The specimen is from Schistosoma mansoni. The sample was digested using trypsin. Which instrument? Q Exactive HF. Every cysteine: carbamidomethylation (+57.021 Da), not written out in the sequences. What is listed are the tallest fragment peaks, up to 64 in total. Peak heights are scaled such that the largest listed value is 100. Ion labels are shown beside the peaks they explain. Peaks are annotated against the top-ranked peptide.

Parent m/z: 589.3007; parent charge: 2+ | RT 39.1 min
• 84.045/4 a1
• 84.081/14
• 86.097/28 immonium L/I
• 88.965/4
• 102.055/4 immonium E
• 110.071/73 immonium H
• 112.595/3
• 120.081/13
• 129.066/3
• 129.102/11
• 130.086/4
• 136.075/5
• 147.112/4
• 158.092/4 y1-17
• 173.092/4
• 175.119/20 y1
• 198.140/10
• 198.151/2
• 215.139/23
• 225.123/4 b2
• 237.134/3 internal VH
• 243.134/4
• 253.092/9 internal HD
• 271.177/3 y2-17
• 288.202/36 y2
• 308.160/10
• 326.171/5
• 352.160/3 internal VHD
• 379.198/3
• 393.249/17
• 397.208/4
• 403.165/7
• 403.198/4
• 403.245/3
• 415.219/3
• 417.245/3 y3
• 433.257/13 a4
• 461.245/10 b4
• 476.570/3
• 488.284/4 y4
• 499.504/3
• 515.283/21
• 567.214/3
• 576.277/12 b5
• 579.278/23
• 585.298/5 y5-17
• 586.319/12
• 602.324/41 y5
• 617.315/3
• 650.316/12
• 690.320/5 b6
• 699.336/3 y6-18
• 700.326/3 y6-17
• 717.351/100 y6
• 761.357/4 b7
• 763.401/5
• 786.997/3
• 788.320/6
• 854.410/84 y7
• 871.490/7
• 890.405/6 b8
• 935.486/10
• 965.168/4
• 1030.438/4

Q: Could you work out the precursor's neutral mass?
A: The calculation (m/z − 1.00728) × 2 returns 1176.587 Da.

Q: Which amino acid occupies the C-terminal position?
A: R, arginine.

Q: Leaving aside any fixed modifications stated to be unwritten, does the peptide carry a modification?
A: Yes, this peptide has cyclisation to pyroglutamate on the N-terminus.

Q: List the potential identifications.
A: [Gln->pyro-Glu]-QLVHDNAELR
Estimated probability: 99%
Likely interfering peptide: EITALAPSTM[Oxidation]K, charge 2, m/z 589.31; its peaks: 147.11 [y1], 243.13 [b2], 415.22 [b4], 579.28 [y5], 650.32 [y6], 763.40 [y7], 935.49 [y9]